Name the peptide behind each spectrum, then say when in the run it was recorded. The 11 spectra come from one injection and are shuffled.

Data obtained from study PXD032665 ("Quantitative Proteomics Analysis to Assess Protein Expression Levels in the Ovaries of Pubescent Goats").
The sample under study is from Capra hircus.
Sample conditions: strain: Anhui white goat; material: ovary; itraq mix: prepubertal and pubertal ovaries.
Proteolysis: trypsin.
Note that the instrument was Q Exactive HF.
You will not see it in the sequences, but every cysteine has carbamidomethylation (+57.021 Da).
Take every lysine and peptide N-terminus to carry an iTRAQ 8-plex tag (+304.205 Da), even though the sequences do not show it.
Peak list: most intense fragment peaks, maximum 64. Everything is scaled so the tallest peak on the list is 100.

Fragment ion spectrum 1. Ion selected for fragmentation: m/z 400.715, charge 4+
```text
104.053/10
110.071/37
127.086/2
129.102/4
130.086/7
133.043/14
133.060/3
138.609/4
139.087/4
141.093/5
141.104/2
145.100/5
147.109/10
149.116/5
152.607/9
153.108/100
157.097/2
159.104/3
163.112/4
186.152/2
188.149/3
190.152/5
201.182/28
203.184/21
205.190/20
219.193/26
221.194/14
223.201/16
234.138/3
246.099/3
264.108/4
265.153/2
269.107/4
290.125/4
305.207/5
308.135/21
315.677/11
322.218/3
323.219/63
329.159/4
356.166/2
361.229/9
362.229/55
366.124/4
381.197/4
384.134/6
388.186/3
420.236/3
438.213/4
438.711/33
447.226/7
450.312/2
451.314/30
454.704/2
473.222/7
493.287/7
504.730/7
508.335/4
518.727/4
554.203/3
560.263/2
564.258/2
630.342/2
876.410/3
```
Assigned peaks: 451.314: y1, 420.236: y4^2, 493.287: b2, 630.342: b3, 315.677: b3^2, 381.197: b4^2, 876.410: b5, 438.711: b5^2, 518.727: b6^2, 384.134: int. HMD, 104.053: Imm-M, 110.071: Imm-H, 133.043: Imm-C(cam)
Best match: TSHMDCIK
Certainty: 0.98
Elution time: 21.8 minutes

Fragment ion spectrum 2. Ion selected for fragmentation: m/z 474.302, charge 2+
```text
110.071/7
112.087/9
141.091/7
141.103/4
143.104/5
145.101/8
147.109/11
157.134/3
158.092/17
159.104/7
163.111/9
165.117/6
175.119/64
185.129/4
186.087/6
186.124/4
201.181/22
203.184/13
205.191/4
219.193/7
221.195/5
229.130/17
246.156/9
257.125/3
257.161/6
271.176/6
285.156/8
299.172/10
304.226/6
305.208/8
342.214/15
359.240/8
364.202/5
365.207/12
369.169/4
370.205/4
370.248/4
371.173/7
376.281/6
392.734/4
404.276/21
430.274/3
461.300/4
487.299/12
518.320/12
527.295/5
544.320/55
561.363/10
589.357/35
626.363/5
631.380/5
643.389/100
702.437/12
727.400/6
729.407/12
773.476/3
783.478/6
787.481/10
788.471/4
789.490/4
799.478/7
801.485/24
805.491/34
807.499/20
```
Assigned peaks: 175.119: y1, 246.156: y2, 359.240: y3, 430.274: y4, 487.299: y5, 544.320: y6, 404.276: b1, 461.300: b2, 518.320: b3, 589.357: b4, 702.437: b5, 773.476: b6, 158.092: y1-NH3, 229.130: y2-NH3, 342.214: y3-NH3, 527.295: y6-NH3, 376.281: a1, 561.363: a4, 186.087: int. GGA, 299.172: int. GGAL, 112.087: Imm-R-NH3
Best match: VGGALAR
Certainty: 0.99
Elution time: 26.9 minutes

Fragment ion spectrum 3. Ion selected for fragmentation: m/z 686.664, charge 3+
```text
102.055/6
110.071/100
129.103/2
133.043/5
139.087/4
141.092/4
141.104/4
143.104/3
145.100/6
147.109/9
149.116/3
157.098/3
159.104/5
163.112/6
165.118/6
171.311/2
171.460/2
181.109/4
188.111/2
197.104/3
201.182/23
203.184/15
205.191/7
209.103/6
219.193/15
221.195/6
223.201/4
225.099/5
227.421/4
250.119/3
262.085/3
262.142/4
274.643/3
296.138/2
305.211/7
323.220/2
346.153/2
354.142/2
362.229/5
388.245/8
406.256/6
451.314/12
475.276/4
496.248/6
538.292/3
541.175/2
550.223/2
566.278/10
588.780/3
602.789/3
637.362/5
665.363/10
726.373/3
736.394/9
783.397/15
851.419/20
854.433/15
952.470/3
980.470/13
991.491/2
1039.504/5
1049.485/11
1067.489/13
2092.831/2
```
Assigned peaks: 451.314: y1, 726.373: y3, 783.397: y4, 854.433: y5, 991.491: y6, 496.248: y6^2, 406.256: b1, 665.363: b3, 736.394: b4, 851.419: b5, 980.470: b6, 1067.489: b7, 602.789: b8^2, 1049.485: b7-H2O, 538.292: a2, 637.362: a3, 952.470: a6, 1039.504: a7, 181.109: int. HA-CO, 197.104: int. SH-CO, 209.103: int. HA, 225.099: int. SH, 354.142: int. ESH, 102.055: Imm-E, 110.071: Imm-H, 133.043: Imm-C(cam), 305.211: tag ion
Best match: TCVADESHAGCDK
Certainty: 0.99
Elution time: 22.7 minutes

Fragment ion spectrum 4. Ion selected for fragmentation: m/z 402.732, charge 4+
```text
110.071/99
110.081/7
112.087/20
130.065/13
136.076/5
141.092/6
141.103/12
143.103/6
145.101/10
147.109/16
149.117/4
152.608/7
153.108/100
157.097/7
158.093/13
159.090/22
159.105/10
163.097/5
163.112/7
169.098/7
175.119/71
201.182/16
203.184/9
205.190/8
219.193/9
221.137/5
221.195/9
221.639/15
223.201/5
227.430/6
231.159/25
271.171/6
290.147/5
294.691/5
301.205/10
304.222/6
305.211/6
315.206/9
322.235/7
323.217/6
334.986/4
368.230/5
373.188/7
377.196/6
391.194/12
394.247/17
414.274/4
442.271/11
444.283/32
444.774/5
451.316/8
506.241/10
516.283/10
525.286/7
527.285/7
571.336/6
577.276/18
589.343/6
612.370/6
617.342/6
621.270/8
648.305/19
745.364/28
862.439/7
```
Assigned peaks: 175.119: y1, 377.196: y3, 506.241: y4, 621.270: y5, 527.285: y6^2, 442.271: b1, 221.639: b1^2, 368.230: b4^3, 158.093: y1-NH3, 414.274: a1, 110.071: Imm-H, 112.087: Imm-R-NH3, 305.211: tag ion
Best match: HLKDEMAR
Certainty: 0.99
Elution time: 22.5 minutes

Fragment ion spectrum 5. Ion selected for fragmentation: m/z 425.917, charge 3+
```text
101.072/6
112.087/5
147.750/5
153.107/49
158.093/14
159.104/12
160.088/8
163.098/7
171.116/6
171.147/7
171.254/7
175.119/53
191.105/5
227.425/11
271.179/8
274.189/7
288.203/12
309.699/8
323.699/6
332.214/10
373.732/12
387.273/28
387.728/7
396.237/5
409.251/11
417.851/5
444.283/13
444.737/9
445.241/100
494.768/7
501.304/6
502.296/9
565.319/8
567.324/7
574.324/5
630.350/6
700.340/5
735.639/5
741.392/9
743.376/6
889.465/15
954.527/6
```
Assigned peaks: 175.119: y1, 288.203: y2, 387.273: y3, 502.296: y4, 630.350: y5, 323.699: b3^2, 387.728: b4^2, 889.465: b5, 445.241: b5^2, 494.768: b6^2, 158.093: y1-NH3, 271.179: y2-NH3, 741.392: y6-NH3, 501.304: b2-NH3, 101.072: Imm-Q, 112.087: Imm-R-NH3
Best match: RGQQDVLR
Certainty: 0.99
Elution time: 18.8 minutes

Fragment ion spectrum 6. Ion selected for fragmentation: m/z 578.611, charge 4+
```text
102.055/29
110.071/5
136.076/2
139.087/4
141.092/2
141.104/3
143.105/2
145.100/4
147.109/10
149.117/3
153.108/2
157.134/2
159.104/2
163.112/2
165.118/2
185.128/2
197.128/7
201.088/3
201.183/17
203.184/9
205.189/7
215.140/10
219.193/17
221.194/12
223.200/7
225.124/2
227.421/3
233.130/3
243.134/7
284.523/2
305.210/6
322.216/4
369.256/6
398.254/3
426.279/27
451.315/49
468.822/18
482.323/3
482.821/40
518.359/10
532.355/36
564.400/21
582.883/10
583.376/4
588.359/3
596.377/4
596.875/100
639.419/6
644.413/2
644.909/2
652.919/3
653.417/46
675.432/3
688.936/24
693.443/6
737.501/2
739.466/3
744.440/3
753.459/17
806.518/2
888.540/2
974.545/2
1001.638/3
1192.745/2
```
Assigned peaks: 451.315: y1, 564.400: y2, 693.443: y3, 806.518: y4, 369.256: b1^2, 426.279: b2^2, 482.821: b3^2, 532.355: b4^2, 1192.745: b5, 596.875: b5^2, 653.417: b6^2, 688.936: b7^2, 753.459: b8^2, 675.432: y3-H2O, 588.359: b5-NH3^2, 644.413: b6-H2O^2, 644.909: b6-NH3^2, 157.134: int. LA-CO, 185.128: int. LA, 201.088: int. AE, 225.124: int. EL-H2O, 243.134: int. EL, 102.055: Imm-E, 305.210: tag ion
Best match: KNLVELAELELK
Certainty: 0.99
Elution time: 54.4 minutes

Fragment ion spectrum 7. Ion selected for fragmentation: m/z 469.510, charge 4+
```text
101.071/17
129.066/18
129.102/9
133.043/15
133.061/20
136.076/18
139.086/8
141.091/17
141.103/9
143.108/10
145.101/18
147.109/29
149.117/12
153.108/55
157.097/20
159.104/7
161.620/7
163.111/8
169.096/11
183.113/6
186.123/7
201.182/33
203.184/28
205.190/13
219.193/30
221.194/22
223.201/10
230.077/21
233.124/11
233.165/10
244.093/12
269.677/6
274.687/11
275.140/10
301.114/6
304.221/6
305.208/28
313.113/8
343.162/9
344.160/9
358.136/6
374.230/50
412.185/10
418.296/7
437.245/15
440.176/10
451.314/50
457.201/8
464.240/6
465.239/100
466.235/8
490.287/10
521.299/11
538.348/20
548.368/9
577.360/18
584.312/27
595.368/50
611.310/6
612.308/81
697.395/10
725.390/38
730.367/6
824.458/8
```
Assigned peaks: 451.314: y1, 538.348: y2, 269.677: y2^2, 595.368: y3, 465.239: b1, 612.308: b2, 725.390: b3, 824.458: b4, 577.360: y3-H2O, 437.245: a1, 584.312: a2, 697.395: a3, 244.093: int. GAD, 301.114: int. ADN, 133.043: Imm-C(cam), 305.208: tag ion
Best match: CFIVGADNVGSK
Certainty: 0.99
Elution time: 39.6 minutes

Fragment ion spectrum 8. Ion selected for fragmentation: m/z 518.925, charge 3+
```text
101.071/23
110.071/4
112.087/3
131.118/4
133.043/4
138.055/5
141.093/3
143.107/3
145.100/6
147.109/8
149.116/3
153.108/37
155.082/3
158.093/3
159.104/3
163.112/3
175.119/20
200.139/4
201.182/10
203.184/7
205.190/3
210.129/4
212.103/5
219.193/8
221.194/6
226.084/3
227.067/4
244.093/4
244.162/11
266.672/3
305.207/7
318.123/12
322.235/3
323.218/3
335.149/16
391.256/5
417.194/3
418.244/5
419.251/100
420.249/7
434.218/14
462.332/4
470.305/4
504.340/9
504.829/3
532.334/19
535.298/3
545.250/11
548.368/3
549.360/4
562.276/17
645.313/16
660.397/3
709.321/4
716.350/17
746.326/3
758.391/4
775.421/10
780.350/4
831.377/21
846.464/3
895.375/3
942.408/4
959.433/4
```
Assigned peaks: 175.119: y1, 335.149: y2, 434.218: y3, 562.276: y4, 780.350: y6, 895.375: y7, 419.251: b1, 532.334: b2, 660.397: b3, 775.421: b4, 846.464: b5, 158.093: y1-NH3, 318.123: y2-NH3, 417.194: y3-NH3, 545.250: y4-NH3, 645.313: y5-CH4SO, 716.350: y6-CH4SO, 831.377: y7-CH4SO, 959.433: y8-CH4SO, 758.391: b4-NH3, 391.256: a1, 504.340: a2, 244.093: int. QD, 101.071: Imm-Q, 112.087: Imm-R-NH3, 133.043: Imm-C(cam)
Best match: NLQDAM[Oxidation]QVCR
Certainty: 0.99
Elution time: 27.1 minutes

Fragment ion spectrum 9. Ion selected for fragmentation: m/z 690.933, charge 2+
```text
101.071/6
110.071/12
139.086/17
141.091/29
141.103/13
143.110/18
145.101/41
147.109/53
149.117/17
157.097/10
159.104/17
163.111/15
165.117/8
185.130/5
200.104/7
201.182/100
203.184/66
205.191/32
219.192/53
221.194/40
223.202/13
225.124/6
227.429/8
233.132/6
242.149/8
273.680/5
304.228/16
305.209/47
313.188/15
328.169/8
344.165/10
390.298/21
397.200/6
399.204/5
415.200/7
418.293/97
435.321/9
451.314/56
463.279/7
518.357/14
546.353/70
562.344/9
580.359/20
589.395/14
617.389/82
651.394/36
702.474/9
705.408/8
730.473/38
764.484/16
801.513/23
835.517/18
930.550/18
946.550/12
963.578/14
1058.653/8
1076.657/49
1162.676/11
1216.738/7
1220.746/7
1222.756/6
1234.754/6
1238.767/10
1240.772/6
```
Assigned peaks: 451.314: y1, 580.359: y2, 651.394: y3, 764.484: y4, 835.517: y5, 963.578: y6, 418.293: b1, 546.353: b2, 617.389: b3, 730.473: b4, 801.513: b5, 930.550: b6, 562.344: y2-H2O, 946.550: y6-NH3, 390.298: a1, 518.357: a2, 589.395: a3, 702.474: a4, 313.188: int. QAI, 101.071: Imm-Q, 305.209: tag ion
Best match: LQAIAEK
Certainty: 0.99
Elution time: 38.5 minutes

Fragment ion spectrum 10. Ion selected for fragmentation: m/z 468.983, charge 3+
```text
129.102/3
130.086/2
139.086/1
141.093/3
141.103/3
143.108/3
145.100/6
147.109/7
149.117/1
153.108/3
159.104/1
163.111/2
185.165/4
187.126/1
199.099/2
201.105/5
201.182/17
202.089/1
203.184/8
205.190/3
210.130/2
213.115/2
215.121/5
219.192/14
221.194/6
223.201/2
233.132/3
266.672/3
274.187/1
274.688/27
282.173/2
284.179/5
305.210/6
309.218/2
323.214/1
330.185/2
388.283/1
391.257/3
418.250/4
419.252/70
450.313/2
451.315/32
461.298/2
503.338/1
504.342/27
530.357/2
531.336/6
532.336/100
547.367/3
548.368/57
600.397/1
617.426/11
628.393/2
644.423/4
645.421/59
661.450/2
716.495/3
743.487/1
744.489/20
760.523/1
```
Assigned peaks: 451.315: y1, 548.368: y2, 274.688: y2^2, 661.450: y3, 760.523: y4, 419.252: b1, 532.336: b2, 645.421: b3, 744.489: b4, 530.357: y2-H2O, 531.336: y2-NH3, 644.423: y3-NH3, 743.487: y4-NH3, 628.393: b3-NH3, 391.257: a1, 504.342: a2, 617.426: a3, 716.495: a4, 305.210: tag ion
Best match: NLIVIPK
Certainty: 0.99
Elution time: 43.8 minutes

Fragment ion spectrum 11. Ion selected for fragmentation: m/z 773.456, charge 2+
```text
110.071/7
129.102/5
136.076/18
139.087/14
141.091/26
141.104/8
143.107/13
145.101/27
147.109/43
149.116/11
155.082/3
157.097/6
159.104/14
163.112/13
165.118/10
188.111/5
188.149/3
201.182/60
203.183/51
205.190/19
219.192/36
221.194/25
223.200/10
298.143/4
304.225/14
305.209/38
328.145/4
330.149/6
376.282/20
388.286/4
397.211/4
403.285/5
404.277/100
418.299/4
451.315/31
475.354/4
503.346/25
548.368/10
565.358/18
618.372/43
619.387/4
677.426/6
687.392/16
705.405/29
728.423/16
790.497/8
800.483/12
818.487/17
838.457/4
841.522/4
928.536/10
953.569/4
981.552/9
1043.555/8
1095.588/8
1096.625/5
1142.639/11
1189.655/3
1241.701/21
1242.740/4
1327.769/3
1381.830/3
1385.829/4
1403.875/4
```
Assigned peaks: 451.315: y1, 565.358: y2, 728.423: y3, 928.536: y5, 1043.555: y6, 1142.639: y7, 404.277: b1, 503.346: b2, 618.372: b3, 705.405: b4, 818.487: b5, 981.552: b6, 1095.588: b7, 687.392: b4-H2O, 800.483: b5-H2O, 376.282: a1, 475.354: a2, 790.497: a5, 136.076: Imm-Y, 305.209: tag ion
Best match: VVDSLYNK
Certainty: 0.99
Elution time: 39.2 minutes